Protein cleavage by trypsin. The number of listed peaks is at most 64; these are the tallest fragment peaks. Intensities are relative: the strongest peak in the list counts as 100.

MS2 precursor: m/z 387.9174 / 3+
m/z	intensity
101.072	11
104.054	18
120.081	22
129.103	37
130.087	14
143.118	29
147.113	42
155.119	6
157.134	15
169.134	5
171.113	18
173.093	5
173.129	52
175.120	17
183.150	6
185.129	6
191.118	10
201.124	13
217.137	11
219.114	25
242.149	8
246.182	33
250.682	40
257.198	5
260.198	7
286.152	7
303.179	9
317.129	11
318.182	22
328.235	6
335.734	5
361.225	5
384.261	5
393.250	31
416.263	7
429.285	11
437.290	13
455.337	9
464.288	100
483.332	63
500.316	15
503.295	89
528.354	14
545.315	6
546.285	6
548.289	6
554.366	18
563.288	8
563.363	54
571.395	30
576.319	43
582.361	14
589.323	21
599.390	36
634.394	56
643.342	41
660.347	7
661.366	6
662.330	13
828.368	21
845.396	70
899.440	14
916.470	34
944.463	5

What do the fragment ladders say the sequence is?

Precursor at m/z 387.9174 and 3+, hence neutral mass 1160.730 Da.

We read the y series from the C-terminus, starting from water plus a proton (19.018):
y1 147.113: +128.095 = K
y2 246.182: +99.069 = V
y3 393.250: +147.068 = F
y4 464.288: +71.038 = A
y6 634.394: +170.106 = perhaps A + V, or G + L/I (order unknown)
Remaining mass between the last y ion and MH+: 527.34 = a stretch of undetermined residues

b-ion series, N-terminus onward, starting at 1.007 (a proton):
b2 257.198: +256.191 = a gap consistent with K + K
b4 429.285: +172.087 = perhaps A + T (order unknown)
b5 528.354: +99.069 = V
b6 599.390: +71.036 = A

From b 599.390, y 464.288 and the neutral mass: 99.07 = V

Reading, N- to C-terminus: [256.191][172.087]VAVAFVK (unresolved stretches are given as masses).

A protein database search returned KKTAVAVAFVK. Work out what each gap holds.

- KK: calculated 256.190, observed 256.191
- TA: calculated 172.085, observed 172.087
Calculated mass 1160.728 Da; observed 1160.730 Da.

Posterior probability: 99%
Explained peaks:
| m/z | ion |
|---|---|
| 147.113 | y1 |
| 246.182 | y2 |
| 393.250 | y3 |
| 464.288 | y4 |
| 634.394 | y6 |
| 257.198 | b2 |
| 129.103 | b2²⁺ |
| 429.285 | b4 |
| 528.354 | b5 |
| 599.390 | b6 |
| 130.087 | y1-NH3 |
| 171.113 | b3-NH3²⁺ |
| 582.361 | b6-NH3 |
| 571.395 | a6 |
| 242.149 | int. AVA |
| 318.182 | int. VAF |
| 120.081 | imm. F |